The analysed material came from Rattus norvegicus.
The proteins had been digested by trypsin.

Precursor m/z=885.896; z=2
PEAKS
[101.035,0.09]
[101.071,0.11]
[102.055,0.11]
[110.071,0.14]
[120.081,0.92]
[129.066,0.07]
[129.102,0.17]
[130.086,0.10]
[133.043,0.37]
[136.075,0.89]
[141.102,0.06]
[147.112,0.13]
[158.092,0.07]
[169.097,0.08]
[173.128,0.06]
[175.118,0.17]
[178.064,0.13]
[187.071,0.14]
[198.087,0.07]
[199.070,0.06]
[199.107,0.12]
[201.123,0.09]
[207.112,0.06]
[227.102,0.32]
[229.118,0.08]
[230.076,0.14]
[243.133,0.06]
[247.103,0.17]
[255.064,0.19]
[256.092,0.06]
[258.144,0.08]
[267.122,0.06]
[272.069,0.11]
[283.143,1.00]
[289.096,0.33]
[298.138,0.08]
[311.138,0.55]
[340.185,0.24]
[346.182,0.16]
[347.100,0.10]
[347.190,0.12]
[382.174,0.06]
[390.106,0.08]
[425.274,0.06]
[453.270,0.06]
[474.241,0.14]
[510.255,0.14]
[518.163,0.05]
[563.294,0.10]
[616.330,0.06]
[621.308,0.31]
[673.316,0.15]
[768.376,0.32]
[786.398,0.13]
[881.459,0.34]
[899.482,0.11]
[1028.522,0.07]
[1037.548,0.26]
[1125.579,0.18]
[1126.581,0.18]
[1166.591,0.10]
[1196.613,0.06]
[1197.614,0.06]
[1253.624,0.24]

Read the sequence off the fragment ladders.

The precursor ion at m/z 885.896 carries charge 2+, so its neutral mass is 1769.777 Da.

The y ions, taken from the C-terminus, build up from water plus a proton (19.018):
y1 175.118: +156.100 = R
y3 346.182: +171.064 = tentatively G + N, order unknown
y4 474.241: +128.059 = Q
y5 621.308: +147.067 = F
y6 768.376: +147.068 = F
y7 881.459: +113.083 = L/I
y 1037.548: +156.089 = tentatively R, or G + V, order unknown
y 1166.591: +129.043 = E
y 1253.624: +87.033 = S
From the final y ion to the full peptide (MH+): 517.16 = a stretch of undetermined residues

The b series is read from the N-terminus and starts from a proton (1.007):
b1 101.035: +100.028 = G with the terminal +43.01
b2 230.076: +129.041 = E
b3 390.106: +160.030 = C(+57.02)
b4 518.163: +128.057 = Q

From these steps alone: (carb)-GEC(cam)QSE<156.089>LFFQ<171.064>R. L = Leu or Ile.

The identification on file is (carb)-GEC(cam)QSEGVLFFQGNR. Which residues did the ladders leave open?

GV weighs 156.090, for the gap of 156.089.
GN weighs 171.064, for the gap of 171.064.
Total: 1769.779 Da calculated, 1769.777 Da from the precursor.

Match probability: 85%
What each peak is: 120.081 = imm. F | 133.043 = imm. C(cam) | 881.459 = y7 | 768.376 = y6 | 621.308 = y5 | 1037.548 = y9 | 1253.624 = y11 | 175.118 = y1 | 346.182 = y3 | 230.076 = b2 | 474.241 = y4 | 102.055 = imm. E | 101.071 = imm. Q | 1166.591 = y10 | 101.035 = b1 | 390.106 = b3 | 158.092 = y1-NH3 | 518.163 = b4